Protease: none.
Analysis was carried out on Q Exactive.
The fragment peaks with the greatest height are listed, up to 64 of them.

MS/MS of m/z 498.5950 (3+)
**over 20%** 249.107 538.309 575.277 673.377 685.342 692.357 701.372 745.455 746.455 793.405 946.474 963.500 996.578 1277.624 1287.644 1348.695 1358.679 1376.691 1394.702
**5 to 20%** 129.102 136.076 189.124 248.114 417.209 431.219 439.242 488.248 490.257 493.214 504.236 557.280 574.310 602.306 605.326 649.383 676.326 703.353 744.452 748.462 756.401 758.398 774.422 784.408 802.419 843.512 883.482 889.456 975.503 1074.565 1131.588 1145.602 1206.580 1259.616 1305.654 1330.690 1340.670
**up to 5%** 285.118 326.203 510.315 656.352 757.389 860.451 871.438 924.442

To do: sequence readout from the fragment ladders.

The 3+ precursor at m/z 498.5950 corresponds to a neutral mass of 1492.763 Da.

y-ion series, C-terminus onward, starting at 19.018 (water plus a proton):
y2 189.124: +170.106 = maybe A + V, or G + L/I; order not shown
y 605.326: +416.202 = residues left unassigned
y 692.357: +87.031 = S
y 793.405: +101.048 = T
y 1394.702: +601.297 = residues left unassigned
From: last y ion; to: whole peptide (MH+); difference: 99.07 = V

b series read N-terminus first; origin at a proton (1.007):
b 538.309: +537.302 = residues left unassigned
b 701.372: +163.063 = Y
b 802.419: +101.047 = T
b 889.456: +87.037 = S
b 946.474: +57.018 = G
b 1074.565: +128.091 = K
b 1131.588: +57.023 = G
b 1305.654: +174.066 = maybe A + C, or S + S; order not shown
b 1376.691: +71.037 = A
Beyond the last b ion, up to the whole peptide (MH+, less water): 99.07 = V

Joining the ladders at b 538.309 and y 1394.702: 438.23 = residues left unassigned

Together the steps give V<gap 438.23>YTSGKG<gap 174.066>AV, with each open stretch written as its mass.

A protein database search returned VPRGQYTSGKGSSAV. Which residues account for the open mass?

438.23 = PRGQ (calculated 438.234)
174.066 = SS (calculated 174.064)
Calculated mass 1492.763 Da; observed 1492.763 Da.

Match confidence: 0.99
What each peak is: 136.076 is imm Y, 189.124 is y2, 439.242 is internal PRGQ, 510.315 is a5, 538.309 is b5, 602.306 is internal PRGQY, 605.326 is y7, 673.377 is a6, 692.357 is y8, 701.372 is b6, 703.353 is internal PRGQYT, 774.422 is a7, 784.408 is b7-H2O, 793.405 is y9, 802.419 is b7, 871.438 is b8-H2O, 889.456 is b8, 946.474 is b9, 1074.565 is b10, 1131.588 is b11, 1287.644 is b13-H2O, 1305.654 is b13, 1348.695 is a14, 1358.679 is b14-H2O, 1376.691 is b14, 1394.702 is y14